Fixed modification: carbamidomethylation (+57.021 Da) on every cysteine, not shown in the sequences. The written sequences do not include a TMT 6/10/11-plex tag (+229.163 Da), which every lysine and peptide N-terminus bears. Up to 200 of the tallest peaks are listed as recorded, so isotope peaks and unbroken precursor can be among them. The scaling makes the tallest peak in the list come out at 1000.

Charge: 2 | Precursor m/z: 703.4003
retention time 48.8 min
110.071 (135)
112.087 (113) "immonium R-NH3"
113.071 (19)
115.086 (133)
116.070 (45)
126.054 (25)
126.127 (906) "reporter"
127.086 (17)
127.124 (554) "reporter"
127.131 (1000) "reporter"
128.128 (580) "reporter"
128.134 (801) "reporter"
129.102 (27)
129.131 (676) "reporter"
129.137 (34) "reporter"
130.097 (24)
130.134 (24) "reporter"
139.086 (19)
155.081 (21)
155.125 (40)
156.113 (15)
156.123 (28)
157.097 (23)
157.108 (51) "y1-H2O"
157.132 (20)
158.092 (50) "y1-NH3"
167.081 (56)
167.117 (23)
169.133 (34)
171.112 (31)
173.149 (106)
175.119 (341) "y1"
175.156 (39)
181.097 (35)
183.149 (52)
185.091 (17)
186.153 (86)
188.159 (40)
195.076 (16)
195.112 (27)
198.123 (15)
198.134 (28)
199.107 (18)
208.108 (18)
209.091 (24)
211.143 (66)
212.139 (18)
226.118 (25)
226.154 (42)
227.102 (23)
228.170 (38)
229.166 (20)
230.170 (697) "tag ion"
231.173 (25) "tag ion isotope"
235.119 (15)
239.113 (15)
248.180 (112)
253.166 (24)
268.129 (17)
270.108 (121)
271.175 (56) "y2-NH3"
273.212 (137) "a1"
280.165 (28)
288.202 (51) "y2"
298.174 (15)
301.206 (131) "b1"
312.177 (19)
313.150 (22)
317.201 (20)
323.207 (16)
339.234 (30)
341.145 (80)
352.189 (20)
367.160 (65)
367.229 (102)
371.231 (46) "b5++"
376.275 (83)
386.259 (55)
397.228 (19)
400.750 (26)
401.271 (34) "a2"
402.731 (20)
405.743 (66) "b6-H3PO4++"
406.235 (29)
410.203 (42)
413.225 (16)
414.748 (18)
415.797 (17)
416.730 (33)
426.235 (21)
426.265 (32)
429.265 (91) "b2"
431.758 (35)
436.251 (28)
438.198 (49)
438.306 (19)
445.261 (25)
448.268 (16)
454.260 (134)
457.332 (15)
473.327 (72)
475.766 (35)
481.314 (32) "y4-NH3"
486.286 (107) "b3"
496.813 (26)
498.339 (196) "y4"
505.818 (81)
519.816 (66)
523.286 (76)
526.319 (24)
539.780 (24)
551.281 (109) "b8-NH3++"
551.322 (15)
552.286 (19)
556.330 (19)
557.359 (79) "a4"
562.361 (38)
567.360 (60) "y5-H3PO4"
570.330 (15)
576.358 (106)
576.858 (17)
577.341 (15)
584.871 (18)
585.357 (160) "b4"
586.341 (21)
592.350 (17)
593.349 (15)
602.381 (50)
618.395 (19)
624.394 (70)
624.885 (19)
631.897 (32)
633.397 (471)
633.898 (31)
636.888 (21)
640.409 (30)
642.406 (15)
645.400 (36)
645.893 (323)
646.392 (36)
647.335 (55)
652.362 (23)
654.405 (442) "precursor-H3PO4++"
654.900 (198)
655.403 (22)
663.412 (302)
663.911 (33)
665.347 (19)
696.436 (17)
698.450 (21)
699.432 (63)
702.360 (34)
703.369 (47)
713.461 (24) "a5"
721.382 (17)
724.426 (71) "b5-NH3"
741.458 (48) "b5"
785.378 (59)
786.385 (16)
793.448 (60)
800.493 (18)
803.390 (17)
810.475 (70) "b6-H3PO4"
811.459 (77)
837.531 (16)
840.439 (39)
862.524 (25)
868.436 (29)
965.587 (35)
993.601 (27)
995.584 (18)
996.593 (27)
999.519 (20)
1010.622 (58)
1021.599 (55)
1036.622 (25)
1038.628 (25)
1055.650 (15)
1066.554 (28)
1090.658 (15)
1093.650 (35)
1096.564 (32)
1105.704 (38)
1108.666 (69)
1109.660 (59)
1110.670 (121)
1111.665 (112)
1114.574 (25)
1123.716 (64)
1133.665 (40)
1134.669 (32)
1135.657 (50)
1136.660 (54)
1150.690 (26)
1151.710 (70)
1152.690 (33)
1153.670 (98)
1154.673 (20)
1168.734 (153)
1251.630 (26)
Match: AQGVRS(+79.97)PLLR
Posterior probability: 99%
Modified residues: phosphorylation on S6
Calculated monoisotopic mass: 1404.7805 Da
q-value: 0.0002
Order not shown by the fragments: P7-L8

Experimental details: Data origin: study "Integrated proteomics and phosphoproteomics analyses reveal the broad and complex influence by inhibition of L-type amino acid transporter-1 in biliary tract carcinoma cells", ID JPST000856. Sample from Homo sapiens. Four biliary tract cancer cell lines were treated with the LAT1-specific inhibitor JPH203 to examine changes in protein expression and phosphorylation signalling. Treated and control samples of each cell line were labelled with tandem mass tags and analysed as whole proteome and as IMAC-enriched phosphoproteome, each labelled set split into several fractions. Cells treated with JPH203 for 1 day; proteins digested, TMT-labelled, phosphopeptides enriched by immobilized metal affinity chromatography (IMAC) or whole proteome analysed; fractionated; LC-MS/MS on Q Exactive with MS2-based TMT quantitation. The digest was prepared with trypsin. Data were collected on Q Exactive.